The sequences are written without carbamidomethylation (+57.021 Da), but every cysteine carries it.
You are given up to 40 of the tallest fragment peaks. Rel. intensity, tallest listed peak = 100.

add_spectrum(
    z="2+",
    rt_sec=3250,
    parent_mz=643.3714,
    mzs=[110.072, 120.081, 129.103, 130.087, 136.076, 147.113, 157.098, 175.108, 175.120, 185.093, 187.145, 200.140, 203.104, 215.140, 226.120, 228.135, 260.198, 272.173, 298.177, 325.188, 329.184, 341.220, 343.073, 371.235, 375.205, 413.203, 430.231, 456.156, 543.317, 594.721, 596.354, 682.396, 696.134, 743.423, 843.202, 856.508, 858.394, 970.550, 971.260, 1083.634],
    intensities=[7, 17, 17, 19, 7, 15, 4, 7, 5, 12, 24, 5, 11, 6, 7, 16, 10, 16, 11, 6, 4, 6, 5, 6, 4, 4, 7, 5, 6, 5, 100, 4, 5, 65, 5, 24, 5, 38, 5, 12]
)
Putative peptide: TTLNLFPQVPR
Probability correct: 99%
Lower-ranked matches: none
Modifications: none
Calculated monoisotopic mass: 1284.7190 Da
Explained intensity: 77%
From protein: C-Jun-amino-terminal kinase-interacting protein 1 (MAPK8IP1, Q9UQF2)
Location: 162-172
Neutral mass: 1284.728 Da
Order not fixed by the main ion series: P7-V9
Matched peaks: 120.081 imm(F); 175.108 a2; 175.120 y1; 185.093 b2-H2O; 187.145 TL-CO internal; 200.140 LN-CO internal; 203.104 b2; 215.140 TL internal; 226.120 PQ internal; 228.135 LN internal; 272.173 y2; 298.177 b3-H2O; 325.188 PQV internal; 329.184 TLN internal; 341.220 LNL internal; 375.205 NLF internal; 413.203 b4-NH3; 430.231 b4; 543.317 b5; 596.354 y5; 743.423 y6; 856.508 y7; 970.550 y8; 1083.634 y9

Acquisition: The specimen is from Homo sapiens. Method used for fragmentation: HCD.